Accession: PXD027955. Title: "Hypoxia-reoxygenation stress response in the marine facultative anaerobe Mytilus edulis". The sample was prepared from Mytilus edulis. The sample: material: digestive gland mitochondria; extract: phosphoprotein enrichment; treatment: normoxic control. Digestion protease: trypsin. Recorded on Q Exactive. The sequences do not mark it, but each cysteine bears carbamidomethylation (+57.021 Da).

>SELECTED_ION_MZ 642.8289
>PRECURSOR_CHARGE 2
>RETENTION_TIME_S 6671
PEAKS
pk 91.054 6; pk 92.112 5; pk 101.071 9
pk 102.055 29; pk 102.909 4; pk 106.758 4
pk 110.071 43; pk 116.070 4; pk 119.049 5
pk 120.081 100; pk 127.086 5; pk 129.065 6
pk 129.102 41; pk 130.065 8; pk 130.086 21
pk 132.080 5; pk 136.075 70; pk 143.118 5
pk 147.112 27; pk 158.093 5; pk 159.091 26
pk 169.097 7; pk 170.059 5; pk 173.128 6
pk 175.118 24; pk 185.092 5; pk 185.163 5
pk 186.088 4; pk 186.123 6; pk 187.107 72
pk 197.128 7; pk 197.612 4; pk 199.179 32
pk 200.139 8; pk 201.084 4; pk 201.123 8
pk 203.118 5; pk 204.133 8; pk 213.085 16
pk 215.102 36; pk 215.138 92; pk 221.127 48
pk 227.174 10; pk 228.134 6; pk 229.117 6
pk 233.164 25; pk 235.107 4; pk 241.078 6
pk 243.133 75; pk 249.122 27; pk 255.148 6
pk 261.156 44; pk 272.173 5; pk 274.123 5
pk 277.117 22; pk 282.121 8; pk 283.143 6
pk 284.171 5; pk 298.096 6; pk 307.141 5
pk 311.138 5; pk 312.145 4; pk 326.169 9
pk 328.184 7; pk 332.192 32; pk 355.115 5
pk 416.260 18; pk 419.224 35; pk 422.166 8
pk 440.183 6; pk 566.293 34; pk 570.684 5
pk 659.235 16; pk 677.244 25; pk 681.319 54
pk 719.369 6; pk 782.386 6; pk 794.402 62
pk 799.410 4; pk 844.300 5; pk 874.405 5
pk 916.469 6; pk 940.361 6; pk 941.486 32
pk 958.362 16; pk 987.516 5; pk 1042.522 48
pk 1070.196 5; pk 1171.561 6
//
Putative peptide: LETFLDFSAGGK, firm
Modified residues: none
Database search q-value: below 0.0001
Protein's organism: Mytilus edulis
Precursor neutral mass: 1283.643 Da
Annotation: 147.112 -> y1, 204.133 -> y2, 261.156 -> y3, 332.192 -> y4, 419.224 -> y5, 566.293 -> y6, 681.319 -> y7, 794.402 -> y8, 1042.522 -> y10, 1171.561 -> y11, 243.133 -> b2, 129.102 -> y1-18, 130.086 -> y1-17, 186.123 -> y2-18, 187.107 -> y2-17, 326.169 -> b3-18, 215.138 -> a2, 101.071 -> internal-AG-28, 129.065 -> internal-AG, 186.088 -> internal-AGG, 201.123 -> internal-LD-28, 221.127 -> internal-TF-28, 229.117 -> internal-LD, 235.107 -> internal-FS, 249.122 -> internal-TF, 102.055 -> immonium E, 120.081 -> immonium F